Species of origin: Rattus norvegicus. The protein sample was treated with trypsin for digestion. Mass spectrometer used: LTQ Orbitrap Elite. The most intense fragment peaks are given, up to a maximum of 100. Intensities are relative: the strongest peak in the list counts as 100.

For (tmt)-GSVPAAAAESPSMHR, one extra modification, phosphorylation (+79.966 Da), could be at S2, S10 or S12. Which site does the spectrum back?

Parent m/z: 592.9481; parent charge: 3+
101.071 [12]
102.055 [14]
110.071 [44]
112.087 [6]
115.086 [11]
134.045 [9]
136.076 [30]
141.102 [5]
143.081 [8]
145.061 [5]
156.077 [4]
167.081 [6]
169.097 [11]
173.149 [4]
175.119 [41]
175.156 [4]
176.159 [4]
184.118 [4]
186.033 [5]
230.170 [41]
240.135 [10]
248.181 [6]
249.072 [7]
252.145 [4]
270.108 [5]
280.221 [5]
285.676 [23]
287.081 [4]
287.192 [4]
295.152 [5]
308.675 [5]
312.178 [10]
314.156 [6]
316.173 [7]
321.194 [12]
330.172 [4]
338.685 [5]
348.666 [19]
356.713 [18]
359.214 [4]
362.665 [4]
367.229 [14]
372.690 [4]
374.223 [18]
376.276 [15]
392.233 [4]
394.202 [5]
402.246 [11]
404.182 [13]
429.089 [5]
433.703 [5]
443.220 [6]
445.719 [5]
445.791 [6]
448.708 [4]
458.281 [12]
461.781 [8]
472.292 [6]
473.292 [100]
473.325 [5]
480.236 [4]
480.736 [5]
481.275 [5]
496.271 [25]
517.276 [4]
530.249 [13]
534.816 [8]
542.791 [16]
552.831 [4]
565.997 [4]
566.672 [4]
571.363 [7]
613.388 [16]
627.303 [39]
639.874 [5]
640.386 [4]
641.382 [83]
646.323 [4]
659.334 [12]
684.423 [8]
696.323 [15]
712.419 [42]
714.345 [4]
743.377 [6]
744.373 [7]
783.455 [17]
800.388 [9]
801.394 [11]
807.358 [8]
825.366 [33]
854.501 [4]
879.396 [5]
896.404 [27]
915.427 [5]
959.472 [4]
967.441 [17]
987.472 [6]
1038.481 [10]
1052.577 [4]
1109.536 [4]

The peptide is (tmt)-GSVPAAAAES(ph)PSMHR; the site is S10. Supporting ion data: y5++ at 314.156, y4 at 530.249 and y5 at 627.303. Fit: S10, not S12. b3 at 473.292, b5 at 641.382 and b6 at 712.419 can be matched with the modification on S10, but not with it on S2.

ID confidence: 0.99
Interpreted peaks:
- 473.292: b3
- 641.382: b5
- 110.071: imm H
- 712.419: b6
- 230.170: whole tag
- 175.119: y1
- 627.303: y5
- 825.366: y7-H3PO4
- 896.404: y8-H3PO4
- 348.666: y6-H3PO4++
- 374.223: b2
- 967.441: y9-H3PO4
- 783.455: b7
- 613.388: a5
- 696.323: y6-H3PO4
- 102.055: imm E
- 530.249: y4
- 169.097: int(PA)
- 115.086: int(AA-CO)
- 1038.481: y10-H3PO4
- 240.135: int(PAA)
- 312.178: y2
- 684.423: a6
- 143.081: int(AA)
- 443.220: y3
- 314.156: y5++
- 112.087: imm R-NH3
- 141.102: int(PA-CO)
- 295.152: y2-NH3
- 448.708: y8-H3PO4++
- 854.501: b8
- 287.192: b1